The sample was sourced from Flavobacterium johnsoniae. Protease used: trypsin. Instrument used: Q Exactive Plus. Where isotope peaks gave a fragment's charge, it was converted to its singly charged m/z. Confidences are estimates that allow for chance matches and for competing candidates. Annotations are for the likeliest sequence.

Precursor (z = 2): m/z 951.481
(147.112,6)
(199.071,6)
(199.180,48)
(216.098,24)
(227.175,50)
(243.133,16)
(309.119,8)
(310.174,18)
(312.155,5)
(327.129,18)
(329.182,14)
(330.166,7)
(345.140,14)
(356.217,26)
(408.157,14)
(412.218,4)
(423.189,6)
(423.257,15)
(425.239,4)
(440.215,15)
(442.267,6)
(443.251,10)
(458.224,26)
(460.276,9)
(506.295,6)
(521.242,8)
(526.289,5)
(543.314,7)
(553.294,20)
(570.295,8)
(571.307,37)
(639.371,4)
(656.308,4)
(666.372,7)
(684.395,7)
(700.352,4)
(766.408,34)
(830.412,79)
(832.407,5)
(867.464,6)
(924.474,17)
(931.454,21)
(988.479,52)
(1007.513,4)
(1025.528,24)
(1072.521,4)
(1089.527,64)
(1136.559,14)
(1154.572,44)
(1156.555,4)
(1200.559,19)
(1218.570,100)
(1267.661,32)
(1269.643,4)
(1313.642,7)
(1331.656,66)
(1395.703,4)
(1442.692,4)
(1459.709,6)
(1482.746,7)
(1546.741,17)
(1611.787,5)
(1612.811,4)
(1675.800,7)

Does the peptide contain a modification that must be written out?
Modified: yes (oxidation on M13).

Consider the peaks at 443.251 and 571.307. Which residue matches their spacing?
The residue matching the gap of 128.056 is glutamine (Q), residue mass 128.059.

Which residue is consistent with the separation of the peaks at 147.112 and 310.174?
Between the peaks lies a gap of 163.062, matching tyrosine (Y), for which the residue mass is 163.063.

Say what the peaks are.
- y1, 147.112
- y2, 310.174
- y3, 423.257
- y4, 570.295
- y6, 830.412
- y7, 931.454
- y8, 988.479
- y9, 1089.527
- y10, 1218.570
- y11, 1331.656
- y12, 1459.709
- y13, 1546.741
- y14, 1675.800
- b2, 227.175
- b3, 356.217
- b4, 443.251
- b5, 571.307
- b6, 684.395
- y4-CH4SO, 506.295
- y6-CH4SO, 766.408
- y7-CH4SO, 867.464
- y9-CH4SO, 1025.528
- y10-CH4SO, 1154.572
- y10-H2O, 1200.559
- y11-CH4SO, 1267.661
- y11-H2O, 1313.642
- y12-NH3, 1442.692
- y13-CH4SO, 1482.746
- y14-CH4SO, 1611.787
- b4-H2O, 425.239
- b5-H2O, 553.294
- b6-H2O, 666.372
- a2, 199.180
- a5, 543.314
- internal SQ, 216.098
- internal LE, 243.133
- internal LES-H2O, 312.155
- internal ESQ-H2O, 327.129
- internal SQI, 329.182
- internal LES, 330.166
- internal ESQ, 345.140
- internal PYM[Oxidation], 408.157
- internal LESQ, 458.224
- internal PYM[Oxidation]L, 521.242

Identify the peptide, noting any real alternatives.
{"ILESQIETGTPYM[Oxidation]LYK": 0.99}

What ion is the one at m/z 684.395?
You are looking at b6 at m/z 684.395, which corresponds to the first 6 residues (ILESQI), charge 1+.

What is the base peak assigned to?
The peak at m/z 1218.570 is y10: the last 10 residues (ETGTPYMLYK), charge 1+.

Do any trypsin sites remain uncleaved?
Zero.

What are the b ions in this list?
b2, b3, b4, b5 and b6.